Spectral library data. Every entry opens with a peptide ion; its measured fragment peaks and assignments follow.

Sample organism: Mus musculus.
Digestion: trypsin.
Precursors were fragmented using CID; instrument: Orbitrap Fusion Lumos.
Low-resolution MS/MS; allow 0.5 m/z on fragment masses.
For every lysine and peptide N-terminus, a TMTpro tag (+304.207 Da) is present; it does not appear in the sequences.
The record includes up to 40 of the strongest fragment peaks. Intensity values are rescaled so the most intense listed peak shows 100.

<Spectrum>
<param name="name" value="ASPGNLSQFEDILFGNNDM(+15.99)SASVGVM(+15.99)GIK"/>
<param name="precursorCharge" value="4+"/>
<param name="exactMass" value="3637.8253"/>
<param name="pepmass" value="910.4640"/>
<mz>782.6 839.1 451.3 768.5 621.3 981.9 1063.6 726.0 1349.9 924.5 463.0 1038.6 879.9 844.6 982.7 1123.6 1057.5 1054.7 1265.5 598.3 697.6 823.0 952.1 376.1 1059.5 564.2 892.3 1064.4 899.7 1030.3 1256.9 957.8 769.5 1299.8 890.6 894.4 1349.0 512.4 1001.4 919.0</mz>
<intensity>100 94 81 58 52 51 51 46 37 35 35 23 23 20 19 18 18 18 17 17 16 14 14 14 14 14 13 13 12 12 12 12 12 12 12 11 11 11 11 11</intensity>
<ion>"b12^2" "b13^2" "y1" "y4" "y3" "y16^2" "" "b11^2" "" "y6" "y6^2 or b2" "y17^2" "y14^2" "b6" "" "" "" "" "b21^2" "" "" "y13^2" "" "b1" "b8" "y2" "" "" "" "" "" "" "y4 13C" "b22-H2O^2" "" "" "b23-H2O^2" "y7^2" "" ""</ion>
</Spectrum>
Estimated confidence: very strong

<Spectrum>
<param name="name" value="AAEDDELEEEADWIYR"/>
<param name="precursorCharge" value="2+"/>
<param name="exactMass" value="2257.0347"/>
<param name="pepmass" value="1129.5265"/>
<mz>1621.8 637.4 1111.3 1567.8 806.4 1452.6 1027.4 691.2 977.3 1026.5 1204.8 1737.7 1091.6 1120.4 1306.6 1090.6 869.2 1114.4 861.5 1081.5 858.3 1738.8 1202.7 1263.2 1177.5 1203.7 1413.4 823.3 1089.7 1061.3 1092.6 592.3 654.3 1682.8 1106.3 920.5 935.4 1029.2 1107.9 767.2</mz>
<intensity>100 96 82 72 56 51 51 50 46 45 44 42 40 38 38 36 36 36 35 35 32 31 31 30 30 30 29 29 29 29 28 28 27 27 27 26 26 25 25 25</intensity>
<ion>"b12" "y4" "" "y12" "b5" "y11" "" "b4" "" "" "" "" "" "precursor-H2O^2" "b9" "" "" "" "" "y8" "" "" "" "" "b8" "" "" "y6" "" "" "" "" "" "y13" "" "" "b6" "" "" ""</ion>
</Spectrum>
Estimated confidence: very strong